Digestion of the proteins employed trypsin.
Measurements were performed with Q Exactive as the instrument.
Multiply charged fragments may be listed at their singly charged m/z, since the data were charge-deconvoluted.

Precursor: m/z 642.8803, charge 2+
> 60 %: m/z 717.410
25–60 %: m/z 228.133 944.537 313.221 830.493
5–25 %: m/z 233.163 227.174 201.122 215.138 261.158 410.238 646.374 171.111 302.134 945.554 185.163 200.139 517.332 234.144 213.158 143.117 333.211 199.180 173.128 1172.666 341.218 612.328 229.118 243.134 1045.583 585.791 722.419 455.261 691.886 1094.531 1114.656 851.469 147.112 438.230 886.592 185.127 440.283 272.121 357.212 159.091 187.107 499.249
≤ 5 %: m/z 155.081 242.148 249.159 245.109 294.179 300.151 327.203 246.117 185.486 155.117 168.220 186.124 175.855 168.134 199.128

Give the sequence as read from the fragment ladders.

Neutral precursor mass: 1283.746 Da, from m/z 642.8803 at charge 2+.

Reading from the C-terminal end, the y series starts at water plus a proton (19.018):
y1 147.112: +128.094 = K
y2 234.144: +87.032 = S
y3 333.211: +99.067 = V
y5 517.332: +184.121 = a gap that fits A + L/I (order open)
y6 646.374: +129.042 = E
y7 717.410: +71.036 = A
y8 830.493: +113.083 = L/I
y9 944.537: +114.044 = N
Remainder from the last y ion to MH+: 340.22 = an open gap

In the b series, reading runs from the N-terminus and begins at a proton (1.007):
b2 171.111: +170.104 = a gap that fits A + V, or G + L/I (order open)
b3 228.133: +57.022 = G
b4 341.218: +113.085 = L/I
b5 455.261: +114.043 = N

From these steps alone: <170.104>GLNLAE<184.121>VSK. L = Leu or Ile.

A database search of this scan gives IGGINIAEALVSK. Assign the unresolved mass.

The gap of 170.104 is IG, calculated 170.106.
The gap of 184.121 is AL, calculated 184.121.
The peptide's calculated mass is 1283.745 Da.

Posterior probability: 0.99
Peak labels: 143.117 = a2, 147.112 = y1, 171.111 = b2, 185.127 = int IA, 185.163 = int LV-CO, 187.107 = int VS, 200.139 = a3, 213.158 = int LV, 228.133 = b3, 234.144 = y2, 272.121 = int AEA, 313.221 = a4, 333.211 = y3, 341.218 = b4, 438.230 = b5-NH3, 455.261 = b5, 517.332 = y5, 646.374 = y6, 717.410 = y7, 830.493 = y8, 944.537 = y9